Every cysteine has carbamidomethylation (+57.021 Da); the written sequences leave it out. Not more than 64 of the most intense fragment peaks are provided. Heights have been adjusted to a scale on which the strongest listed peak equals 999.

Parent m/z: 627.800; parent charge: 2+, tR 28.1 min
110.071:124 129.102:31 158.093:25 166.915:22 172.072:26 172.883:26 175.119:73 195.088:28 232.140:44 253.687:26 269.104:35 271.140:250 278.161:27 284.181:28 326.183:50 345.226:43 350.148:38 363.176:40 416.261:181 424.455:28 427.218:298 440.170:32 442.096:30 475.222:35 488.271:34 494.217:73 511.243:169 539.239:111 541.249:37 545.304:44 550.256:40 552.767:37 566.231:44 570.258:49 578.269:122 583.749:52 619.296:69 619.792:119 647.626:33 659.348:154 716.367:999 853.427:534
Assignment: VGNMHGNEALGR [90%]
Modifications: none | Elemental formula: C50H83N19O17S | Theoretical neutral mass: 1253.5935 Da | Cleavages seen: 10 of 11 | Taxon: Homo sapiens | Measured neutral mass: 1253.585 Da | Order not shown by the fragments: G2-N3
Fragment ions: 110.071 = H immonium | 129.102 = a2 | 158.093 = y1-NH3 | 172.072 = internal GN | 175.119 = y1 | 195.088 = internal HG | 232.140 = y2 | 271.140 = b3 | 345.226 = y3 | 416.261 = y4 | 427.218 = y8++ | 440.170 = internal GNMH | 511.243 = a5 | 539.239 = b5 | 541.249 = y10-NH3++ | 545.304 = y5 | 578.269 = y11++ | 619.296 = parent-NH3++ | 659.348 = y6 | 716.367 = y7 | 853.427 = y8

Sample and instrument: organism=Homo sapiens. MS/MS fragmentation: HCD.